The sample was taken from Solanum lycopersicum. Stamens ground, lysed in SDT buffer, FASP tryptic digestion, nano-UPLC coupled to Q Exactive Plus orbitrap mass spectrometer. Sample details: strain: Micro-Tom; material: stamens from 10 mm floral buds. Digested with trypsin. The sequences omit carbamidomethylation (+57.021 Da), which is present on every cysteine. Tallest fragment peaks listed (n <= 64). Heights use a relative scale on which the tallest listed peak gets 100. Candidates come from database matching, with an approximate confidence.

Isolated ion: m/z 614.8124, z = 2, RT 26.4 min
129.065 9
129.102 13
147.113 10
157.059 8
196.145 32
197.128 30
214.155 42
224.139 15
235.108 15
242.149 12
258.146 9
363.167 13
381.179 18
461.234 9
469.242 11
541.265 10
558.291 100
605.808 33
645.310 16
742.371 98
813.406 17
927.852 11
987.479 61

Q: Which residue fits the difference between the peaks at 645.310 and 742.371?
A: gap=97.061; residue=proline (P); residue mass=97.053

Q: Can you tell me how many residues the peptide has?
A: The peptide is 12 residues long.

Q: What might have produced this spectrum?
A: QLSSAPSPGQEK
How sure: 99%

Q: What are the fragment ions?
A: 147.113 (y1), 461.234 (y4), 558.291 (y5), 645.310 (y6), 742.371 (y7), 813.406 (y8), 987.479 (y10), 242.149 (b2), 129.102 (y1-18), 258.146 (y2-18), 541.265 (y5-17), 224.139 (b2-18), 469.242 (b5-18), 214.155 (a2), 605.808 (precursor-18^2)

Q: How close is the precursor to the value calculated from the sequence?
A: Compared with the calculated m/z (614.8120), the error amounts to +0.6 ppm.

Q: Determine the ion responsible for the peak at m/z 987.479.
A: That peak, m/z 987.479, is y10: the last 10 residues (SSAPSPGQEK), charge 1+.